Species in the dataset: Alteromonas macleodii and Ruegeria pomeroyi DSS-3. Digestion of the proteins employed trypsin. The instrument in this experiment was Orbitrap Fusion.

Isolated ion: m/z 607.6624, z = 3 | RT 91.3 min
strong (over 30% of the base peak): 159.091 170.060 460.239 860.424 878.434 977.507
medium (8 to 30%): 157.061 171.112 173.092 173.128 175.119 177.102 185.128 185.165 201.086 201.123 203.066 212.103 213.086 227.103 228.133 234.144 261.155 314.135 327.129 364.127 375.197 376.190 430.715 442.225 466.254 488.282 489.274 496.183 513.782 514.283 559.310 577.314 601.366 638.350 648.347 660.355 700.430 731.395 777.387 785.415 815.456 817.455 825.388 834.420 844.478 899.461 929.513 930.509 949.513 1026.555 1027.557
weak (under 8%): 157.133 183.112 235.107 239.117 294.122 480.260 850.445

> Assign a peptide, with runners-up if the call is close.
1. RLSGYAETVLATVPESK	0.99

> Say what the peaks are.
internal LA-CO	157.133
y3-H2O^2	173.092
internal LS-CO	173.128
internal LS-H2O	183.112
internal LA	185.128
internal AE	201.086
internal LS	201.123
internal PE	227.103
y2	234.144
internal YA	235.107
internal PES	314.135
b8-H2O^2	430.715
y4-H2O	442.225
y4	460.239
y10-NH3^2	514.283
y5	559.310
b5	577.314
b6	648.347
y6	660.355
y7	731.395
b7	777.387
b15-H2O^2	785.415
y8	844.478
a8	850.445
b8-H2O	860.424
b8	878.434
a9	949.513
b9	977.507
y10-NH3	1027.557

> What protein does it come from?
Manganese ABC transporter, periplasmic protein (sitA, Q5LN46, Ruegeria pomeroyi), residues 170 to 186.

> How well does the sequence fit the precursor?
Theoretical m/z = 607.6633, thus error = -1.4 ppm.

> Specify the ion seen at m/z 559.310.
m/z: 559.310 | Ion: y5 | Description: the last 5 residues (VPESK), charge 1+